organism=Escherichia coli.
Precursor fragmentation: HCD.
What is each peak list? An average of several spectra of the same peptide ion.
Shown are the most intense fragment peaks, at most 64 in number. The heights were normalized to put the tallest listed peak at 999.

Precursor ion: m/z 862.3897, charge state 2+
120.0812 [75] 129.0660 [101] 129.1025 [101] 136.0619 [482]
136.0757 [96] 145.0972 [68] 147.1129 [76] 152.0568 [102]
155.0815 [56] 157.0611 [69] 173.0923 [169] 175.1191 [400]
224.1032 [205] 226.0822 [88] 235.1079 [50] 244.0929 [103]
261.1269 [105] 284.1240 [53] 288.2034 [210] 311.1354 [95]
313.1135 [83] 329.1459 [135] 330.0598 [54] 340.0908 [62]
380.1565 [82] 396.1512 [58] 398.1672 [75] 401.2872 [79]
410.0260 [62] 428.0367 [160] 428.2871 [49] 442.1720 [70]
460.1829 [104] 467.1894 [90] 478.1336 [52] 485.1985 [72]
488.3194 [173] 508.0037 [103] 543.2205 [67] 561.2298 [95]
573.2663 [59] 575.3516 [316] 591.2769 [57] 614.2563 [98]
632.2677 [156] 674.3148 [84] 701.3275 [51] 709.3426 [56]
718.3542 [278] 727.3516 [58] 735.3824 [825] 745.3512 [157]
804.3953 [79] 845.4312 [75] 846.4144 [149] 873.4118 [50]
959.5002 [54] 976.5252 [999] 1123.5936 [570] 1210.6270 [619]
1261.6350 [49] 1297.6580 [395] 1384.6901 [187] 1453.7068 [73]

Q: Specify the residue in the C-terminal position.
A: Arginine, written R.

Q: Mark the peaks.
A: y8 (976.5252), y6 (735.3824), y10 (1210.6270), y9 (1123.5936), y1 (175.1191), y11 (1297.6580), y5 (575.3516), y6-NH3 (718.3542), y2 (288.2034), y12 (1384.6901), y4 (488.3194), b2 (173.0923), y7-NH3 (846.4144), b4-H3PO4 (329.1459), y3 (401.2872), imm(F) (120.0812), y7-H2O (845.4312), y13-H3PO4 (1453.7068), a2 (145.0972), b3 (340.0908), b2-H2O (155.0815), y8-NH3 (959.5002), int SF (235.1079)

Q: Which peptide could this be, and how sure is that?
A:
* ATS[Phospho]SSSFLQC[Carbamidomethyl]SSIIR [strong, 95%]

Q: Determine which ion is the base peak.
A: The peak at m/z 976.5252 is y8: the last 8 residues (LQCSSIIR), charge 1+.